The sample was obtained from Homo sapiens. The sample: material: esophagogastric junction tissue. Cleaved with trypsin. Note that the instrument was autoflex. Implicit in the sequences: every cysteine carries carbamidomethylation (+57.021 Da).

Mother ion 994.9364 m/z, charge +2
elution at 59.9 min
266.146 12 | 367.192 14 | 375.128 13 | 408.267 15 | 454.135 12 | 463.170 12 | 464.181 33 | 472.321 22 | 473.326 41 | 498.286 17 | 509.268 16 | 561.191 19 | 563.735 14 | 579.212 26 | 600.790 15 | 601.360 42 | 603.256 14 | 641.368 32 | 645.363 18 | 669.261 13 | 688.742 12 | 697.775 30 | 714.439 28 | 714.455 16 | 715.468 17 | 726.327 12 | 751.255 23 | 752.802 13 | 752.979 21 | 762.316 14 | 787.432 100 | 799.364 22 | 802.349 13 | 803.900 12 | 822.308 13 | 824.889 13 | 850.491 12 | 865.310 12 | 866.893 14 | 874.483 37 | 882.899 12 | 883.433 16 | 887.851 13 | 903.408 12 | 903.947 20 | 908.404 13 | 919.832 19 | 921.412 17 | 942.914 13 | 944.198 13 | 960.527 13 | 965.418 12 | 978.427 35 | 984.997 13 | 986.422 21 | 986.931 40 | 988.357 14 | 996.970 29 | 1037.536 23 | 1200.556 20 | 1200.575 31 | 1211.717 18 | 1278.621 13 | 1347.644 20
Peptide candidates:
  SSSMADGDNSYCLEAIIR, almost certain
PTMs: only the fixed ones | Calculated monoisotopic mass: 1987.8615 Da | Error: -1.7 ppm | Explained intensity: 26% | Cleavages seen: 9 of 17 | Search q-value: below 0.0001 | Protein's organism: Homo sapiens | Measured neutral mass: 1987.858 Da
Fragment assignments: 472.321 y4+, 601.360 y5+, 714.455 y6+, 874.483 y7+, 1037.536 y8+, 464.181 b5+, 579.212 b6+, 751.255 b8+, 865.310 b9+, 942.914 y17-NH3++, 375.128 b4-H2O+, 561.191 b6-H2O+, 986.422 p-NH3++, 986.931 p-NH3++ isotope